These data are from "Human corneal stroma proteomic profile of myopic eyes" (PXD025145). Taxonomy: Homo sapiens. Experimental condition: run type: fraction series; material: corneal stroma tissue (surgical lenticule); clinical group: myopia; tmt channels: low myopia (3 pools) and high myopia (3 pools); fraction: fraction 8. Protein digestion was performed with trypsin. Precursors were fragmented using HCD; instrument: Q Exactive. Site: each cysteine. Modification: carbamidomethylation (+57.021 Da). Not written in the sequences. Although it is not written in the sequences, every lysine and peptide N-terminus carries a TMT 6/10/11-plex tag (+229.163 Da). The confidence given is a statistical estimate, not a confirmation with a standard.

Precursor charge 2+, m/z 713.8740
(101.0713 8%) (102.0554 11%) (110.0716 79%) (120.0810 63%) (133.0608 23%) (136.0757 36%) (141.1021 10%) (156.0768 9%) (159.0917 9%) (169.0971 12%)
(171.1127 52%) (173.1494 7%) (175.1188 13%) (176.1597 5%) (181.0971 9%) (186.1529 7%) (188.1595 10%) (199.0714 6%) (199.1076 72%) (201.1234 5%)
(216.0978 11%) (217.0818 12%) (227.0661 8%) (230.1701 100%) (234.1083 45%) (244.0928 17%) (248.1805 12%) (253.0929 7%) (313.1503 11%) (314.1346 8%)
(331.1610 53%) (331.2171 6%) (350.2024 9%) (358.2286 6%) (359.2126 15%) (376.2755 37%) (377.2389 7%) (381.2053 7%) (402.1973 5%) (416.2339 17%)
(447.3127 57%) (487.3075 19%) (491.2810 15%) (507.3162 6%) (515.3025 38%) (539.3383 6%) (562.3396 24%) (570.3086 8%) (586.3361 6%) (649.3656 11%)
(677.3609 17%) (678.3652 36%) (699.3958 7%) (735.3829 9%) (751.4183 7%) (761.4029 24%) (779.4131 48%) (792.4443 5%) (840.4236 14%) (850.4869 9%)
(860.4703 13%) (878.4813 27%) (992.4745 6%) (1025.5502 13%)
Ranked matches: {"EGVYTVFAPTN": "99%"}
Modified residues: only the fixed ones | Theoretical neutral mass: 1425.7343 Da | Precursor error: -0.6 ppm | Share of listed intensity explained: 64% | Backbone bonds with an ion: 10 of 10 | From protein: Transforming growth factor-beta-induced protein ig-h3 (TGFBI, Q15582) | Residues: 534-544 | Observed mass: 1425.733 Da
Assigned peaks: 102.0554 [imm(E)], 120.0810 [imm(F)], 133.0608 [y1], 136.0757 [imm(Y)], 141.1021 [internal-AP-CO], 169.0971 [internal-AP], 171.1127 [internal-PT-CO], 181.0971 [internal-PT-H2O], 199.1076 [internal-PT], 201.1234 [internal-TV], 216.0978 [y2-H2O], 217.0818 [y2-NH3], 230.1701 [cleaved tag], 234.1083 [y2], 313.1503 [y3-H2O], 314.1346 [y3-NH3], 331.1610 [y3], 331.2171 [a1], 359.2126 [b1], 402.1973 [y4], 416.2339 [b2], 487.3075 [a3], 515.3025 [b3], 678.3652 [b4], 751.4183 [a5], 761.4029 [b5-H2O], 779.4131 [b5], 850.4869 [a6], 860.4703 [b6-H2O], 878.4813 [b6], 1025.5502 [b7]